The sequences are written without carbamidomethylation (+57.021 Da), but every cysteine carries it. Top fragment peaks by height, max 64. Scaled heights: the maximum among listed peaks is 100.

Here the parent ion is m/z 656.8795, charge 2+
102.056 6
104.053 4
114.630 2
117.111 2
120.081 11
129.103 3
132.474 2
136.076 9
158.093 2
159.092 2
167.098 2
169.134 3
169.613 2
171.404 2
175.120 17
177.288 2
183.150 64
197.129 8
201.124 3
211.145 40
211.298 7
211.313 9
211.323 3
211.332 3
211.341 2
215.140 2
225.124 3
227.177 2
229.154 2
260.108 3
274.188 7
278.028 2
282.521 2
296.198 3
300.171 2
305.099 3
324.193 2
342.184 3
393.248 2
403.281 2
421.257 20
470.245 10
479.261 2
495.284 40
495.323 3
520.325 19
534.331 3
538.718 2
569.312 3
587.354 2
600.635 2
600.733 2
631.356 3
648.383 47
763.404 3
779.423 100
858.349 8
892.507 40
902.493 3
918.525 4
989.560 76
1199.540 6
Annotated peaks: 779.423 [y6]; 989.560 [y8]; 183.150 [internal PL-CO]; 648.383 [y5]; 495.284 [y8++]; 211.145 [internal PL]; 421.257 [y3]; 520.325 [y4]; 175.120 [y1]; 120.081 [imm F]; 470.245 [internal PLMQ]; 197.129 [a2]; 274.188 [y2]; 104.053 [imm M]; 225.124 [b2]; 534.331 [b5]; 342.184 [internal PLM]; 631.356 [y5-NH3]; 296.198 [a3]; 569.312 [internal PLMQV]; 260.108 [internal MQ]; 158.093 [y1-NH3]; 324.193 [b3]
Best match: [Gln->pyro-Glu]-QLVPLMQVFVR (0.99)
Modifications: cyclisation to pyroglutamate on the N-terminus; Elemental formula: C62H101N15O14S; Backbone bonds with an ion: 8 of 10; Protein match: Mucin-5B (MUC5B, Q9HC84); Location: 539-549; Species: Homo sapiens; Order not shown by the fragments: Q1-L2, P4-L5

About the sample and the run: The material is from Homo sapiens. Sample details: material: stimulated saliva; extract: LysC and trypsin digest; method: nano-LC C18 reversed phase, Q Exactive HF, top12 DDA HCD. Fragmentation by HCD.